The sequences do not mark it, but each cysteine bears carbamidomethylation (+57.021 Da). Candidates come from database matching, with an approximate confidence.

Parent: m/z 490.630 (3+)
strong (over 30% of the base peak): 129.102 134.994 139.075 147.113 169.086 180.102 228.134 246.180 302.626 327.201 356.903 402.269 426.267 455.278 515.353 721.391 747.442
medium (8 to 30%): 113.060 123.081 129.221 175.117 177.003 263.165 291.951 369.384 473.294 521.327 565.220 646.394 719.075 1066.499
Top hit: LNVVPTVTMLGVVK [secure]
PTMs: none
Molecular formula: C67H120N16O18S
Calculated monoisotopic mass: 1468.8687 Da
Bonds covered: 9 of 13
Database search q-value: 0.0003
Protein's organism: Brachypodium distachyon
Precursor neutral mass: 1468.868 Da
Identified fragments:
129.102  y(1)-H2O
147.113  y(1)
228.134  b(2)
246.180  y(2)
327.201  b(3)
402.269  y(4)
426.267  b(4)
515.353  y(5)
646.394  y(6)
747.442  y(7)

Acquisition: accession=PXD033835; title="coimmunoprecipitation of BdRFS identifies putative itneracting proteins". Source species: Brachypodium distachyon. The sample: material: leaf; health: healthy; extract: co-immunoprecipitation eluate, in-gel trypsin digest. The protease here was trypsin. For these measurements the instrument was Q Exactive HF. Charge deconvolution was applied to those fragments whose charge was readable.